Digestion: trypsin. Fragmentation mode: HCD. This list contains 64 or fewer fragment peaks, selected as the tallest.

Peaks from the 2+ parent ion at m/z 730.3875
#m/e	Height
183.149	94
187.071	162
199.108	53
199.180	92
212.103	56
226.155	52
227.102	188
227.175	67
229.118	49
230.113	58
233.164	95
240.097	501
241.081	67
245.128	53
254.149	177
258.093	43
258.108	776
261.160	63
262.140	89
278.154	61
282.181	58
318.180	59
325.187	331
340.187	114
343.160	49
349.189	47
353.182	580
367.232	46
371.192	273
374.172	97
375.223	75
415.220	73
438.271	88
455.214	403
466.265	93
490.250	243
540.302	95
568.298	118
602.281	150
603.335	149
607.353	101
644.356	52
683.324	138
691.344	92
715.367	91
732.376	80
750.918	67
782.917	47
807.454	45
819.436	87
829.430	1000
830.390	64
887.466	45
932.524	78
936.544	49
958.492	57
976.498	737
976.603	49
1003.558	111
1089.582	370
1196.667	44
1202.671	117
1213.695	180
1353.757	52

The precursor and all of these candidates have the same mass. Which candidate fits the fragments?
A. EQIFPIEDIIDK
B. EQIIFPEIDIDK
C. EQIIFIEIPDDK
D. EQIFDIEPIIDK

Pick B, EQIIFPEIDIDK.

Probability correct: 99%
Identified fragments: 262.140 y2; 375.223 y3; 490.250 y4; 603.335 y5; 732.376 y6; 829.430 y7; 415.220 y7++; 976.498 y8; 1089.582 y9; 1202.671 y10; 258.108 b2; 371.192 b3; 958.492 y8-H2O; 240.097 b2-H2O; 241.081 b2-NH3; 353.182 b3-H2O; 466.265 b4-H2O; 230.113 a2; 199.108 int PE-CO; 199.180 int II-CO; 227.102 int PE; 227.175 int II; 229.118 int ID; 233.164 int IF-CO; 245.128 int FP; 261.160 int IF; 340.187 int PEI; 374.172 int FPE; 455.214 int PEID; 568.298 int PEIDI; 683.324 int PEIDID